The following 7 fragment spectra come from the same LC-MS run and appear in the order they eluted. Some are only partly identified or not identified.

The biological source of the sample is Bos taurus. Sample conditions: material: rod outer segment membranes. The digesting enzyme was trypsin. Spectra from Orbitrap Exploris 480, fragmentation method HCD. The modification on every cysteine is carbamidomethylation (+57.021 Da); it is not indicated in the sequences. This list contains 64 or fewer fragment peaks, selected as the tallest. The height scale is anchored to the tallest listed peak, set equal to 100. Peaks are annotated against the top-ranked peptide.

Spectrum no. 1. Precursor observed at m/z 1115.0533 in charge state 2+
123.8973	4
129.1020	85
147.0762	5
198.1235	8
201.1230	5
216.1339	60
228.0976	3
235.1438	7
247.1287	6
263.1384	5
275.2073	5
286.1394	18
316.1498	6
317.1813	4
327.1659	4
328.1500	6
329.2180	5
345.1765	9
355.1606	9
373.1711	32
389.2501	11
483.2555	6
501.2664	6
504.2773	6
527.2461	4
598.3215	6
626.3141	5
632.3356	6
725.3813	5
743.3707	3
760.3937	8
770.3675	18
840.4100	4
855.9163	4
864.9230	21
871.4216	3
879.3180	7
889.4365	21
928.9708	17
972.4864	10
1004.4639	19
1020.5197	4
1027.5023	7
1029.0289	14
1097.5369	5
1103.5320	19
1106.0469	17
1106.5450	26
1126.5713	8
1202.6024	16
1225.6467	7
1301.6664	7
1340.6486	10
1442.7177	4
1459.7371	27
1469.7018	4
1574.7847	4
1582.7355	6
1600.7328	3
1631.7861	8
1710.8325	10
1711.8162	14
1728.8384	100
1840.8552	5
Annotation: {"275.2073": "y2 +KK", "389.2501": "y3 +N", "504.2773": "y4 +D", "632.3356": "y5 +Q", "760.3937": "y6 +Q", "889.4365": "y7 +E", "1004.4639": "y8 +D", "1103.5320": "y9 +V", "1202.6024": "y10 +V", "1301.6664": "y11 +V", "1459.7371": "y13 +GT", "1631.7861": "y15 +GD", "1728.8384": "y16 +P", "864.9230": "y16^2", "928.9708": "y17^2 +K", "972.4864": "y18^2 +S", "1029.0289": "y19^2 +L", "286.1394": "b3 +GDL", "373.1711": "b4 +S", "501.2664": "b5 +K", "598.3215": "b6 +P", "770.3675": "b8 +GD", "1027.5023": "b11 +GTV", "1126.5713": "b12 +V", "1225.6467": "b13 +V", "1469.7018": "b15 +DE", "1840.8552": "b18 +QQD", "129.1020": "y1-H2O", "743.3707": "y6-NH3", "871.4216": "y7-H2O", "1442.7177": "y13-NH3", "1710.8325": "y16-H2O", "1711.8162": "y16-NH3", "855.9163": "y16-H2O^2", "1020.5197": "y19-NH3^2", "355.1606": "b4-H2O", "483.2555": "b5-H2O", "345.1765": "a4", "1106.0469": "p-H2O^2", "1106.5450": "p-NH3^2", "198.1235": "internal SK-H2O", "201.1230": "internal LS", "216.1339": "internal SK", "316.1498": "internal DLS", "329.2180": "internal LSK", "527.2461": "internal PGDGTV"}
Proposed peptide: GDLSKPGDGTVVVDEQQDNKK, probability 99%
Mods: none | Molecular formula: C92H153N27O37 | Calculated mass: 2228.0921 Da | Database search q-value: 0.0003 | From protein: Sodium/potassium/calcium exchanger 1 (SLC24A1, Q28139) | Species: Bos taurus | Termini: one end was not made by the enzyme

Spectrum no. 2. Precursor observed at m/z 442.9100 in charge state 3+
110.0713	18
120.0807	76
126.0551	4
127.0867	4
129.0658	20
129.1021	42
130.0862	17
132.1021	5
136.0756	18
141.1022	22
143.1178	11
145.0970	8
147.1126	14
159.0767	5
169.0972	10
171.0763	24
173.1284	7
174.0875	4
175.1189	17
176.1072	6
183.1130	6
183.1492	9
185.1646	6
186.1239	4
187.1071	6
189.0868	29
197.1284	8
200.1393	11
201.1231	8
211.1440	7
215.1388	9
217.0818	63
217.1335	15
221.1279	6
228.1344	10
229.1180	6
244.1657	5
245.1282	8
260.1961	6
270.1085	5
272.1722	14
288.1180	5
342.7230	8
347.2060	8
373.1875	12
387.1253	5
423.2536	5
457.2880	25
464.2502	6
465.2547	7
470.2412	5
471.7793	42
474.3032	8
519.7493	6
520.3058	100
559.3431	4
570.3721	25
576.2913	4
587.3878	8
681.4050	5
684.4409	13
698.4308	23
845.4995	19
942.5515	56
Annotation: {"175.1189": "y1 +R", "272.1722": "y2 +P", "457.2880": "y4 +GK", "570.3721": "y5 +L", "698.4308": "y6 +Q", "845.4995": "y7 +F", "423.2536": "y7^2", "942.5515": "y8 +P", "471.7793": "y8^2", "520.3058": "y9^2 +P", "347.2060": "y9^3", "217.0818": "b2 +TD", "288.1180": "b3 +A", "681.4050": "y6-NH3", "270.1085": "b3-H2O", "189.0868": "a2", "141.1022": "internal AP-CO", "169.0972": "internal AP", "186.1239": "internal GK", "217.1335": "internal PF-CO", "245.1282": "internal PF", "373.1875": "internal PFQ", "470.2412": "internal PPFQ", "120.0807": "imm(F)"}
Proposed peptide: TDAPPFQLGKPR, probability 99%
Mods: none | Molecular formula: C60H95N17O17 | Calculated mass: 1325.7092 Da | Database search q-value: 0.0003 | From protein: Sidoreflexin (SFXN5, A0A3Q1MSZ0) | Species: Bos taurus | Termini: one end was not made by the enzyme

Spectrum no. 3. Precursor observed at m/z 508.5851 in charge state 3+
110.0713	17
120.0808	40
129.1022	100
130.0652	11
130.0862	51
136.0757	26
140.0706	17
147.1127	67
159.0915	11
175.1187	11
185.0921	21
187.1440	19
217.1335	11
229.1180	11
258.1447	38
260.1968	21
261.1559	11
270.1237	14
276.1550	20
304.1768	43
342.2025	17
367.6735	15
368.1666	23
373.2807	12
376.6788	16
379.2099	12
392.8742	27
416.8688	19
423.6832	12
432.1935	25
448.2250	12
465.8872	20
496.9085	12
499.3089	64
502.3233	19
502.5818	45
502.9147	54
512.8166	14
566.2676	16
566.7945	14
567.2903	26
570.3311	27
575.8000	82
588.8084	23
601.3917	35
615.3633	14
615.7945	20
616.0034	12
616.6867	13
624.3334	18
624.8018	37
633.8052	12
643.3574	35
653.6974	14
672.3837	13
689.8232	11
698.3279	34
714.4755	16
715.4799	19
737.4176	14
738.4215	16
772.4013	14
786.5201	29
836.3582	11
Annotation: no assignments
Proposed peptide: no confident match

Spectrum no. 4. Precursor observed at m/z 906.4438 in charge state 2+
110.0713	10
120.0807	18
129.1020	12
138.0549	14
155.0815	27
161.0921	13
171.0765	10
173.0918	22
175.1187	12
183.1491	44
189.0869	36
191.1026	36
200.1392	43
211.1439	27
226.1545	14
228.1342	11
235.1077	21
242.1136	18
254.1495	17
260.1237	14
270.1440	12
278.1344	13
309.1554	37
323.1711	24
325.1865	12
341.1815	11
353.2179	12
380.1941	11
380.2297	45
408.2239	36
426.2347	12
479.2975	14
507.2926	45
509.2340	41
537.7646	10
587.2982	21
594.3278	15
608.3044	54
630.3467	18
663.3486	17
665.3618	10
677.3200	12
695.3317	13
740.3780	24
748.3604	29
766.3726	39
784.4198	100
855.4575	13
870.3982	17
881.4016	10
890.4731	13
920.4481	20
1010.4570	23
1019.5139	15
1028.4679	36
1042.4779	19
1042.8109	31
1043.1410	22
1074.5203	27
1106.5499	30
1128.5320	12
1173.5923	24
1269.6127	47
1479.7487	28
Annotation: {"191.1026": "y2 +TA", "278.1344": "y3 +S", "630.3467": "y7", "784.4198": "y9 +PG", "855.4575": "y10 +A", "870.3982": "b9", "1028.4679": "b11 +SA", "173.0918": "y2-H2O", "260.1237": "y3-H2O", "1010.4570": "b11-H2O", "235.1077": "a2", "254.1495": "internal PGV", "309.1554": "internal PGPG", "323.1711": "internal PGPA", "353.2179": "internal PGVV", "380.1941": "internal PGPAG", "408.2239": "internal PGPGV", "507.2926": "internal PGPGVV", "509.2340": "internal PGPAGE", "120.0807": "imm(F)"}
Proposed peptide: DFPGPAGEVSAPGPGVVSTA, probability 90%
Mods: none | Molecular formula: C80H122N20O28 | Calculated mass: 1810.8737 Da | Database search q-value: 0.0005 | From protein: Protein 4.1 (EPB41L2, A0A3Q1LWK1) | Species: Bos taurus | Termini: one end was not made by the enzyme

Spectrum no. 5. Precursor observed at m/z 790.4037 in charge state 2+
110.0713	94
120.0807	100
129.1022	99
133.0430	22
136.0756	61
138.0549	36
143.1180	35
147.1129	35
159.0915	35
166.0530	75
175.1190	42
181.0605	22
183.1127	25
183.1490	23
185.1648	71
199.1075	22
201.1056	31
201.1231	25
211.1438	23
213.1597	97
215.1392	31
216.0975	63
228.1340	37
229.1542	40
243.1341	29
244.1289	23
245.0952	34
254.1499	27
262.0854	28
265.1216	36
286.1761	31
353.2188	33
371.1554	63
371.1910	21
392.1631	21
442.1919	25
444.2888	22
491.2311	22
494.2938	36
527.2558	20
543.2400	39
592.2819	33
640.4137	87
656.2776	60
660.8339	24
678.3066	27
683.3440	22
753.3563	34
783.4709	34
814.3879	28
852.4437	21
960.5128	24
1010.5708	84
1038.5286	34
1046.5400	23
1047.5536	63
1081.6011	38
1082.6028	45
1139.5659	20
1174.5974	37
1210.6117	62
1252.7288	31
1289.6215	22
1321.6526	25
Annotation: {"175.1190": "y1 +R", "1046.5400": "y9", "243.1341": "b2 +LE", "371.1910": "b3 +Q", "660.8339": "y11-NH3^2", "215.1392": "a2", "136.0756": "imm(Y)"}
Proposed peptide: LEQYSSNLEDLIR, probability 35%

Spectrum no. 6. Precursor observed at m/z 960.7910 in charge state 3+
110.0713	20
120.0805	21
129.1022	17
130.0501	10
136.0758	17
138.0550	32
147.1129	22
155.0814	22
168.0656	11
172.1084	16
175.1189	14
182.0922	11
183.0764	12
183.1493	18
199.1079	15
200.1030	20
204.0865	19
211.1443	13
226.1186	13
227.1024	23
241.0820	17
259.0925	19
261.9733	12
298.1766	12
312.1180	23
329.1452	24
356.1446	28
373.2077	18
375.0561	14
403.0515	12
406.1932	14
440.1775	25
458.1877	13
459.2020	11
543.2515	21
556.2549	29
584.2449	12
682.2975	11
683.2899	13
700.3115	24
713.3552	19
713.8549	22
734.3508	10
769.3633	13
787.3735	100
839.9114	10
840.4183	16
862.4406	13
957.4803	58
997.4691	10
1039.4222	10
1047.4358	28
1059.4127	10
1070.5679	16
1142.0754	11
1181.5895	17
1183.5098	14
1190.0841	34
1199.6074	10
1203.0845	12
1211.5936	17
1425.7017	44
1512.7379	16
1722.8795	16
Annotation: {"147.1129": "y1 +K", "406.1932": "y4 +SDG", "543.2515": "y5 +H", "787.3735": "y7 +PF", "957.4803": "y9 +GL", "1070.5679": "y10 +L", "1199.6074": "y11 +E", "1425.7017": "y13 +PE", "713.3552": "y13^2", "1512.7379": "y14 +S", "1722.8795": "y16 +PL", "200.1030": "b2 +QA", "329.1452": "b3 +E", "458.1877": "b4 +E", "129.1022": "y1-H2O", "769.3633": "y7-H2O", "1181.5895": "y11-H2O", "182.0922": "b2-H2O", "183.0764": "b2-NH3", "312.1180": "b3-NH3", "440.1775": "b4-H2O", "172.1084": "a2", "183.1493": "internal PL-CO", "199.1079": "internal TP", "211.1443": "internal PL", "227.1024": "internal EP", "241.0820": "internal EE-H2O", "259.0925": "internal EE", "298.1766": "internal PLS", "356.1446": "internal EEP", "584.2449": "internal PFHSD", "110.0713": "imm(H)", "120.0805": "imm(F)", "713.8549": "y13^2 isotope"}
Proposed peptide: QAEEPPCSRTPLSPEELGLPFHSDGK as its M+2 isotope, probability 90%
Mods: only the fixed ones | Molecular formula: C124H192N34O43S | Calculated mass: 2877.3603 Da | From protein: LanC-like protein 2 (LANCL2, A0AAF6DMH4) | Species: Bos taurus

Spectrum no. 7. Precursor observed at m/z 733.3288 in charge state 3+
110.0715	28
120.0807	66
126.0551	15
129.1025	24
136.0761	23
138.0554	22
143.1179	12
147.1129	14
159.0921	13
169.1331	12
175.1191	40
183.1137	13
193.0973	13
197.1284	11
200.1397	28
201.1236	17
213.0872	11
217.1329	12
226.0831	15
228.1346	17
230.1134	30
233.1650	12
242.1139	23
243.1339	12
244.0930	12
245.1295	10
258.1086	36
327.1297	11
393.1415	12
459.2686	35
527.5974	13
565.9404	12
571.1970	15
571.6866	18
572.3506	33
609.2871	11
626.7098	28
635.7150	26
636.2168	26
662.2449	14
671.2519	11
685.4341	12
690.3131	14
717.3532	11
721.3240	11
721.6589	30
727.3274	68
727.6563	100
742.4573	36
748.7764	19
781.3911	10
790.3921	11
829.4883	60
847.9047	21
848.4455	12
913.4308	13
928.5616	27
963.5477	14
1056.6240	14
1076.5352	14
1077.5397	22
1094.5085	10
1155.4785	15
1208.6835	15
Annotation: {"175.1191": "y1 +R", "459.2686": "y4 +GNL", "572.3506": "y5 +I", "685.4341": "y6 +I", "742.4573": "y7 +G", "829.4883": "y8 +S", "928.5616": "y9 +V", "1056.6240": "y10 +Q", "790.3921": "y14^2", "847.9047": "y15^2 +D", "913.4308": "y16^2 +M", "609.2871": "y16^3", "690.3131": "y18^3 +NE", "244.0930": "b2 +EN", "781.3911": "y14-H2O^2", "226.0831": "b2-H2O", "727.3274": "p-H2O^3", "727.6563": "p-NH3^3"}
Proposed peptide: ENEMDENLEQVSGIIGNLR with a calcium ion in place of two protons (+37.947 Da) (unlocalised), probability 90%
From protein: Synaptosomal-associated protein 25 (SNAP25, Q17QQ3) | Species: Bos taurus